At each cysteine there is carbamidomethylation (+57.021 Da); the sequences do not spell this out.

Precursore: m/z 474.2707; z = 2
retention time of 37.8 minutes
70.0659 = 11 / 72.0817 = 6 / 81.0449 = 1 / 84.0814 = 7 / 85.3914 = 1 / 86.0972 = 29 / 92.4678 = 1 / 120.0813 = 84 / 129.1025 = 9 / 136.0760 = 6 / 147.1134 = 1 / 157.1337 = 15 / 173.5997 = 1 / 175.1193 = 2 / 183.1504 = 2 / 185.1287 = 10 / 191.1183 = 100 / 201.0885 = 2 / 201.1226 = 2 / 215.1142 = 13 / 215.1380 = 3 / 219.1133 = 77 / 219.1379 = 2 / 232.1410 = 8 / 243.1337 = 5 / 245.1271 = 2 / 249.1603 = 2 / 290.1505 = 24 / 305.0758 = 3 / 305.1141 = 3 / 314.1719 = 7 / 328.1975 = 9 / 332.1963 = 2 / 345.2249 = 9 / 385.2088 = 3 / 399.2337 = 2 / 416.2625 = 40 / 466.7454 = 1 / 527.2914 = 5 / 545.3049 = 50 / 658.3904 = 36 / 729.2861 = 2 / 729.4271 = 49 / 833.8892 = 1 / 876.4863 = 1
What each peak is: nothing assigned
Putative peptide: unidentified
Observed mass: 946.527 Da

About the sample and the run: Organism of origin: Sordaria macrospora. Experimental condition: genotype: wild type; medium: SWG medium. Proteins were subjected to digestion with trypsin. Spectra from Q Exactive HF, fragmentation method HCD.